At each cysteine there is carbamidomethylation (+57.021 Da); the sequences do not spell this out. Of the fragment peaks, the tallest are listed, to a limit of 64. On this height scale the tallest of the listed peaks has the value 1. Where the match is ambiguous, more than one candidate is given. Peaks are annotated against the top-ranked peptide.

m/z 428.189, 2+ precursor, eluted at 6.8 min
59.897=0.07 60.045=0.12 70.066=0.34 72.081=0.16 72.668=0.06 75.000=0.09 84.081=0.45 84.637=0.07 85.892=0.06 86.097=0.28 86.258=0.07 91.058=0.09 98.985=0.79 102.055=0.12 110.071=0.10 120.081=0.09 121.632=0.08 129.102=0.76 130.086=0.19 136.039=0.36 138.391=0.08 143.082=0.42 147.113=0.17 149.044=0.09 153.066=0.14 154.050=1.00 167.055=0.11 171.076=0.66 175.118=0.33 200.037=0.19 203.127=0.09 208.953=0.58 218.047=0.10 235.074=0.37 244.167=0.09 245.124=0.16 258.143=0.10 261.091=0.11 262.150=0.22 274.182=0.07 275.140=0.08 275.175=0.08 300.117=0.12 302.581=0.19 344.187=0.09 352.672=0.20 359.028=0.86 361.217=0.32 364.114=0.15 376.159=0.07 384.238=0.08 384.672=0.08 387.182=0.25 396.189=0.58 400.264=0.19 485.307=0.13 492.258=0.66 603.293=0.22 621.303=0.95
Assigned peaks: y1 at 175.118 | y2 at 262.150 | y3 at 361.217 | y4 at 492.258 | y5 at 621.303 | y6^2 at 384.672 | b2 at 235.074 | b3 at 364.114 | y2-NH3 at 245.124 | y3-NH3 at 344.187 | y5-H2O at 603.293 | y6-CH4SO^2 at 352.672 | y6-NH3^2 at 376.159 | b2-CH4SO at 171.076 | b3-CH4SO at 300.117 | a1 at 60.045 | prec-CH4SO^2 at 396.189 | Imm-V at 72.081 | Imm-E at 102.055
Top candidate: SM[Oxidation]EMVSR (prob. 99%)
Formula: C32H58N10O13S2
Calculated mass: 854.3626 Da
Protein: Sphingolipid long chain base-responsive protein PIL1 (ASPBRDRAFT_673367, A0A1L9UMG1)
Observed mass: 854.363 Da

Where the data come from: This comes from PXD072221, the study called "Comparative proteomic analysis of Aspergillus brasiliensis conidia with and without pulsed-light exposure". The specimen is from Aspergillus brasiliensis CBS 101740. Proteins briefly migrated in SDS-PAGE, excised as a single band, cysteines alkylated, trypsin digested; label-free LC-MS/MS on a Q Exactive HF. The sample: strain: CBS 101740; material: conidia; treatment: untreated control; dose: 0 J/cm2. The protease here was trypsin. These spectra were measured on Q Exactive HF.